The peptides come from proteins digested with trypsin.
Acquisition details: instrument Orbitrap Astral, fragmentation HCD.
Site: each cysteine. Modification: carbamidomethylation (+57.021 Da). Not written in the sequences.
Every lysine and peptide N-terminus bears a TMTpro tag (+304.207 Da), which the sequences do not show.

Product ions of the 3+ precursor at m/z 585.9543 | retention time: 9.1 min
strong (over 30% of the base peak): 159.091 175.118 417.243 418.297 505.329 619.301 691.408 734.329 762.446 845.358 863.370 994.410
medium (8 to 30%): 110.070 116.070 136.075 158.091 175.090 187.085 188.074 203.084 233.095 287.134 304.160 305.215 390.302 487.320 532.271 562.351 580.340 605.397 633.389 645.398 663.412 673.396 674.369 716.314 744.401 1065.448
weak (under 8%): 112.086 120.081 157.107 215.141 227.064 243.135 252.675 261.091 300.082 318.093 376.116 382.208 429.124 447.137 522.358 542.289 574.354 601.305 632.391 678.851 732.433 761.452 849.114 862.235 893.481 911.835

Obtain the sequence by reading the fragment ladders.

Precursor record: m/z 585.9543 | charge 3+ | neutral mass 1754.841 Da.

y series read C-terminus first; origin at water plus a proton (19.018):
y1 175.118: +156.100 = R
y2 304.160: +129.042 = E
y3 417.243: +113.083 = L/I
y4 532.271: +115.028 = D
y5 619.301: +87.030 = S
y6 734.329: +115.028 = D
y7 863.370: +129.041 = E
y8 994.410: +131.040 = M
y9 1065.448: +71.038 = A
Beyond the last y ion, up to the whole peptide (MH+): 690.40 = a gap of unknown composition

The b series is read from the N-terminus and starts from a proton (1.007):
b1 418.297: +417.290 = L/I with the terminal +304.21
b2 505.329: +87.032 = S
b3 691.408: +186.079 = W
b4 762.446: +71.038 = A
b5 893.481: +131.035 = M

Sequence matched: ISWAMEDSDLER (theoretical mass 1754.847 Da). The steps do not tell L from I, so the letters chosen there are not shown by the ladders.

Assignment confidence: 99%
Ion assignments: 175.118 = y1; 304.160 = y2; 417.243 = y3; 532.271 = y4; 619.301 = y5; 734.329 = y6; 863.370 = y7; 994.410 = y8; 1065.448 = y9; 418.297 = b1; 505.329 = b2; 691.408 = b3; 762.446 = b4; 893.481 = b5; 157.107 = y1-H2O; 158.091 = y1-NH3; 287.134 = y2-NH3; 716.314 = y6-H2O; 845.358 = y7-H2O; 487.320 = b2-H2O; 673.396 = b3-H2O; 390.302 = a1; 663.412 = a3; 175.090 = internal-AM-CO; 203.084 = internal-AM; 233.095 = internal-ME-CO; 243.135 = internal-LE; 261.091 = internal-ME; 300.082 = internal-DSD-H2O; 318.093 = internal-DSD; 376.116 = internal-MED; 447.137 = internal-EDSD; 112.086 = imm. R-NH3; 159.091 = imm. W; 305.215 = whole tag